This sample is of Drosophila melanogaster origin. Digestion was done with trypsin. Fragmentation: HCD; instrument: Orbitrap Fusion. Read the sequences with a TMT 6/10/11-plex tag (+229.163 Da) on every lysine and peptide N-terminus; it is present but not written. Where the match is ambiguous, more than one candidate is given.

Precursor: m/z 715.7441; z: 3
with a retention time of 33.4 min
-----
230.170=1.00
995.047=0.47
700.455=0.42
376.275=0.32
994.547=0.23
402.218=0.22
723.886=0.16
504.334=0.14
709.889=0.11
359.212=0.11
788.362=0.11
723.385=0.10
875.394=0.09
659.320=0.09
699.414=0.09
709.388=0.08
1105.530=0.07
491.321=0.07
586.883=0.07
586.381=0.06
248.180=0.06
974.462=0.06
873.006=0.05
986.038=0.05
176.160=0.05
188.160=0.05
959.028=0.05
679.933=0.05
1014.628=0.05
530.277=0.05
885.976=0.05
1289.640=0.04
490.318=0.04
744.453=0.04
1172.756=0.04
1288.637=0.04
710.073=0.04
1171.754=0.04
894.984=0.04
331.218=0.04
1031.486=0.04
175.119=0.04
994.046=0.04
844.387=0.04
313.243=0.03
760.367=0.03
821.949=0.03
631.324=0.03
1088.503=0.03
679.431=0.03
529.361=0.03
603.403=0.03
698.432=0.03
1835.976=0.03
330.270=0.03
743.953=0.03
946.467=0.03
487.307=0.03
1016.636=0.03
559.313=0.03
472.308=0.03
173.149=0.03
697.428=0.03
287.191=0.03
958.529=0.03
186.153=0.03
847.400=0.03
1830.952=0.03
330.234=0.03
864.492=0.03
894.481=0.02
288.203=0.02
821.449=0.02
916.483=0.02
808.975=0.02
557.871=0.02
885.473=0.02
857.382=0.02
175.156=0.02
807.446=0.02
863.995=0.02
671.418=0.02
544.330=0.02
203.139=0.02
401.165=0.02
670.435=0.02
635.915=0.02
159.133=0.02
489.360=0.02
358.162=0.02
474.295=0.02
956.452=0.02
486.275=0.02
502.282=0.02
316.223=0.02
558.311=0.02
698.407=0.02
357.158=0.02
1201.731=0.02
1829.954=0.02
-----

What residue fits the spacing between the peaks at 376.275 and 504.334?
gap=128.059; residue=glutamine (Q); residue mass=128.059

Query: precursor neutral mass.
Neutral mass: 2144.210 Da; formula: (m/z − 1.00728) × 3.

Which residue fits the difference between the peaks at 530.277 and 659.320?
Delta = 129.043; match: glutamate (E) (residue mass 129.043).

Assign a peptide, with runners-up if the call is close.
GDQEESVGGKPVQK
Confidence: confident

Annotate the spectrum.
376.275 [y1]; 504.334 [y2]; 603.403 [y3]; 700.455 [y4]; 529.361 [y5²⁺]; 557.871 [y6²⁺]; 1171.754 [y7]; 586.381 [y7²⁺]; 635.915 [y8²⁺]; 679.431 [y9²⁺]; 743.953 [y10²⁺]; 287.191 [b1]; 402.218 [b2]; 530.277 [b3]; 659.320 [b4]; 788.362 [b5]; 875.394 [b6]; 974.462 [b7]; 1031.486 [b8]; 1088.503 [b9]; 723.385 [b10²⁺]; 821.449 [b12²⁺]; 885.473 [b13²⁺]; 487.307 [y2-NH3]; 863.995 [y12-NH3²⁺]; 857.382 [b6-H2O]; 956.452 [b7-H2O]; 502.282 [a3]; 631.324 [a4]; 760.367 [a5]; 847.400 [a6]; 946.467 [a7]; 710.073 [prec-NH3³⁺]; 472.308 [internal GGK]; 230.170 [whole tag]; 586.883 [y7²⁺ iso1]; 679.933 [y9²⁺ iso1]; 723.886 [b10²⁺ iso1]; 744.453 [y10²⁺ iso1]; 821.949 [b12²⁺ iso1]; 864.492 [y12-NH3²⁺ iso1]; 885.976 [b13²⁺ iso1]; 1172.756 [y7 iso1]

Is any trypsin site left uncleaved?
Missed cleavages: none.